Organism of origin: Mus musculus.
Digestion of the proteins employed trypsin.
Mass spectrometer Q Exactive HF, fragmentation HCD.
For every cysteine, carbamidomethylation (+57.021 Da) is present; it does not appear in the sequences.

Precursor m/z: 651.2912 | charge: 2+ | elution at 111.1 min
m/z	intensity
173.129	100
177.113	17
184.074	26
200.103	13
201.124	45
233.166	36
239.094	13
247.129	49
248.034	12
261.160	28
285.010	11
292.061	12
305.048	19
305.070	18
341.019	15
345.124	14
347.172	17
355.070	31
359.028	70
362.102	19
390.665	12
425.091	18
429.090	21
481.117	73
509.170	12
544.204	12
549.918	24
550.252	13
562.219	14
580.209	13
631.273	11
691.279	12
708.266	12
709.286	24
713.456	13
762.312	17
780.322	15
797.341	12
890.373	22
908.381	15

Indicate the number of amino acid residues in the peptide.
The peptide is 11 residues long.

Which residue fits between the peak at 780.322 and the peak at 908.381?
Observed difference: 128.059. Matching residue: glutamine (Q). Residue mass: 128.059.

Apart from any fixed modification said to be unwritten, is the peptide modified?
No, nothing to report.

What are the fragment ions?
247.129 y_2 +LD, 201.124 b_2 +TV, 562.219 b_5 +MDD, 709.286 b_6 +F, 780.322 b_7 +A, 908.381 b_8 +Q, 544.204 b_5-H2O, 691.279 b_6-H2O, 762.312 b_7-H2O, 890.373 b_8-H2O, 173.129 a_2, 347.172 int FAQ, 362.102 int MDD, 509.170 int MDDF

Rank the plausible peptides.
* TVMDDFAQFLD | very high

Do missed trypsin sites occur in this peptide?
Count: 0.

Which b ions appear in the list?
b2, b5, b6, b7 and b8.

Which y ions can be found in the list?
y2.

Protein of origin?
Albumin (Alb, P07724), residues 570 to 580.